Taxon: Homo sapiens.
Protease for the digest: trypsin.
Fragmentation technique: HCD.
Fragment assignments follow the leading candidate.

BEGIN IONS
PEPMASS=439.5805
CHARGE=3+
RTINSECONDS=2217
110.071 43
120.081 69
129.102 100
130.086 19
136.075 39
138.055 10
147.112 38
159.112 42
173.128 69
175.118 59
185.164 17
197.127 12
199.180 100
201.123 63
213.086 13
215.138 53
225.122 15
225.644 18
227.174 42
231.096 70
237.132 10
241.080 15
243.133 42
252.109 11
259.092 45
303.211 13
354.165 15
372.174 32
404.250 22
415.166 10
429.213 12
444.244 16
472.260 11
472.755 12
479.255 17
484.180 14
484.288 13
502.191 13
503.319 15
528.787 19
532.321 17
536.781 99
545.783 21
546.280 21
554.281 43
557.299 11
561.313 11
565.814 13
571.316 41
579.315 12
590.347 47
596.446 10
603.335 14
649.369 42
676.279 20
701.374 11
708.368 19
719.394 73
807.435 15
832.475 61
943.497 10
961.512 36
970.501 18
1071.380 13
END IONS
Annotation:
147.11 → y1 +K
404.25 → y3 +KE
503.32 → y4 +V
590.35 → y5 +S
719.39 → y6 +E
832.48 → y7 +I
961.51 → y8 +E
545.78 → y9^2 +E
227.17 → b2 +IL
129.10 → y1-18
130.09 → y1-17
701.37 → y6-18
943.50 → y8-18
472.26 → y8-18^2
472.76 → y8-17^2
536.78 → y9-18^2
199.18 → a2
354.17 → internal-LEE-18
372.17 → internal-LEE
444.24 → internal-ESVK
546.28 → y9^2+i
First choice: ILEEIESVKEK, 99%
Calculated monoisotopic mass: 1315.7235 Da; Precursor mass error: -2.9 ppm; Matched intensity: 41%; Backbone bonds with an ion: 8 of 10; Measured neutral mass: 1315.720 Da; Order not fixed by the main ion series: K9-E10